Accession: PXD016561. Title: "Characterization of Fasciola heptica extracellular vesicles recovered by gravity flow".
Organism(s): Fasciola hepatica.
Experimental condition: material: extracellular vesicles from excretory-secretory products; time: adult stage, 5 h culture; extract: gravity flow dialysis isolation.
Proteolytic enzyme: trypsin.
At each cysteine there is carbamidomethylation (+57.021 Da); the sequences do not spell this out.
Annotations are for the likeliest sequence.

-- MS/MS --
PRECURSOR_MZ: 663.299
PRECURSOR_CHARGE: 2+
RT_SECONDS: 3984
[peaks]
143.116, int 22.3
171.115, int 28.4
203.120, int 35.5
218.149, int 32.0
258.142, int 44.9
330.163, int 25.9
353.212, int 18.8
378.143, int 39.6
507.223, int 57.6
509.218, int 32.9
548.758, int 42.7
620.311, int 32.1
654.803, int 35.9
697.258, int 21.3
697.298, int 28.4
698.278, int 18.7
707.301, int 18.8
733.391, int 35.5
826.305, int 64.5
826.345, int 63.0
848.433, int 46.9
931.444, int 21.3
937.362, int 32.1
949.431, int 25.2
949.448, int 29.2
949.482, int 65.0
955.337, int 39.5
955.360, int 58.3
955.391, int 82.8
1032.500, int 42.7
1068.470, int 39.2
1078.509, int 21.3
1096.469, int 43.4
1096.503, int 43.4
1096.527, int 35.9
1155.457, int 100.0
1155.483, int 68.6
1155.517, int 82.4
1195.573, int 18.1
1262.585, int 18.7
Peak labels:
| m/z | ion |
|---|---|
| 218.149 | y2 |
| 509.218 | y4 |
| 826.305 | y7 |
| 955.360 | y8 |
| 1068.470 | y9 |
| 1155.483 | y10 |
| 171.115 | b2 |
| 258.142 | b3 |
| 937.362 | y8-H2O |
| 353.212 | b4-H2O |
| 143.116 | a2 |
| 330.163 | internal-SLE |
Suggested sequence: AVSLEEGMCMAK, 90%
Molecular formula: C53H92N14O19S3
Bonds covered: 6 of 11
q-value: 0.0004